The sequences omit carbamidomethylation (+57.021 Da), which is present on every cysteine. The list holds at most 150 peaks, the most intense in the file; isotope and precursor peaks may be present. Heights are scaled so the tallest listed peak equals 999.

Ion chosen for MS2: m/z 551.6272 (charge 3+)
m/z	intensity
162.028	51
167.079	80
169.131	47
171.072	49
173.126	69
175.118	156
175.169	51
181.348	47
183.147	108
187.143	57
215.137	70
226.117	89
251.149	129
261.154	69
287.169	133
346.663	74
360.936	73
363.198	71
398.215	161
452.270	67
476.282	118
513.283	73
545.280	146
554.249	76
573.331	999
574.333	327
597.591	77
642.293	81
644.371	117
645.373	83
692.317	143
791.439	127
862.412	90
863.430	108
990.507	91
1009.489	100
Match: LHFFM(ox)IGFAPLTSR
Assignment confidence: 99%
Also possible: -
Chemical formula: C79H117N19O18S; Calculated mass: 1651.8545 Da; Mass error: +3.2 ppm; Backbone bonds with an ion: 10 of 13; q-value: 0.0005; Observed mass: 1651.860 Da
Assigned peaks:
175.118  y1
187.143  internal-LT-CO
215.137  internal-LT
251.149  b2
287.169  y5 2+
346.663  b5 2+
363.198  y3
398.215  b3
476.282  y4
545.280  b4
573.331  y5
574.333  y5 isotope
644.371  y6
645.373  y6 isotope
692.317  b5
791.439  y7
862.412  b7
1009.489  b8

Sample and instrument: The proteins were cleaved with trypsin. Instrument: Q Exactive; fragmentation: HCD.